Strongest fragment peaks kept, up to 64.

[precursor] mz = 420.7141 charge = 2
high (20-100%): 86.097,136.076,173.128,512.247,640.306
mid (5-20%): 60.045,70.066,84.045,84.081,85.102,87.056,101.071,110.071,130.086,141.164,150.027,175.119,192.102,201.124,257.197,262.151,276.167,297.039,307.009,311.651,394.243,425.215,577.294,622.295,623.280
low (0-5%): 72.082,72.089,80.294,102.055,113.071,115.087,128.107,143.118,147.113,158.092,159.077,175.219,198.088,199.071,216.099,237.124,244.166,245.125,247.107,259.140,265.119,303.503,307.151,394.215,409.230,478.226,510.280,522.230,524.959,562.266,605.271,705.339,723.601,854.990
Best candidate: SIQSYSR
Match confidence: almost certain, 99%
Modifications: none
Theoretical neutral mass: 839.4137 Da
Cleavages seen: 5 of 6
Protein match: Tetraspanin (A0A3Q0KDF8)
Location: 175-181
Order taken from the database: S1-I2
Peak annotations: 60.045 (a1) | 84.045 (immonium Q-NH3) | 86.097 (immonium L/I) | 101.071 (immonium Q) | 136.076 (immonium Y) | 158.092 (y1-NH3) | 173.128 (a2) | 175.119 (y1) | 198.088 (int(QS-H2O)) | 201.124 (b2) | 216.099 (int(QS)) | 245.125 (y2-NH3) | 262.151 (y2) | 311.651 (y5-H2O^2) | 425.215 (y3) | 512.247 (y4) | 622.295 (y5-H2O) | 623.280 (y5-NH3) | 640.306 (y5)

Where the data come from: Material from Schistosoma mansoni was analysed. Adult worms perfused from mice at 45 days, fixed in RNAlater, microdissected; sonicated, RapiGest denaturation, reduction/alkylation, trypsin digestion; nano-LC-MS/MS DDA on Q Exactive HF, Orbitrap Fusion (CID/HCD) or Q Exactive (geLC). Experimental condition: material: esophageal fragment; time: adult, 45 days after mouse infection. Digestion of the proteins employed trypsin.